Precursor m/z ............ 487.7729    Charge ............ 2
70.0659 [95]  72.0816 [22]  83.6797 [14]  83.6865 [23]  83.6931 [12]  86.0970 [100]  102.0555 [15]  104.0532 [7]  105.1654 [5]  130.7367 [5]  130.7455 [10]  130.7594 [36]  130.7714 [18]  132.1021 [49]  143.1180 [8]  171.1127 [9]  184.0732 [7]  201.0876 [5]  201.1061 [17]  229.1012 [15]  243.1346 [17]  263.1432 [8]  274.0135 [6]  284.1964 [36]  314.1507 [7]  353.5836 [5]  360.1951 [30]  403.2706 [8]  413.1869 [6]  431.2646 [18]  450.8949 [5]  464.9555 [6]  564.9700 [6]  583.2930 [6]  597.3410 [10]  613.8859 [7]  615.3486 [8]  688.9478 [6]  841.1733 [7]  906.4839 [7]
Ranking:
  VAIFPSPML [confident]
Elemental formula: C47H75N9O11S | Theoretical neutral mass: 973.5307 Da | Error: +0.6 ppm | Intensity explained: 65% | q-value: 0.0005 | Order not shown by the fragments: V1-A2, P5-S6
Peak assignments:
132.1021 → y1
263.1432 → y2
360.1951 → y3
171.1127 → b2
284.1964 → b3
431.2646 → b4
615.3486 → b6
597.3410 → b6-H2O
143.1180 → a2
403.2706 → a4
201.1061 → internal PM-CO
229.1012 → internal PM
413.1869 → internal PSPM
70.0659 → Imm-P
72.0816 → Imm-V
86.0970 → Imm-L/I
104.0532 → Imm-M

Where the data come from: Sampled organism(s): Homo sapiens. Survey of the MHC class I immunopeptidome of primary high-grade serous ovarian cancer tumors to find tumor-specific antigens, including those from non-exonic and aberrantly expressed sequences. Each tumor was analysed separately, with some tumors injected twice; there are no treatment or control groups. Sample conditions: material: ovarian tumor tissue; clinical group: high-grade serous ovarian carcinoma; extract: MHC class I immunoprecipitated peptides (W6/32). Undigested sample; no protease applied. The experiment used Q Exactive HF as its mass spectrometer.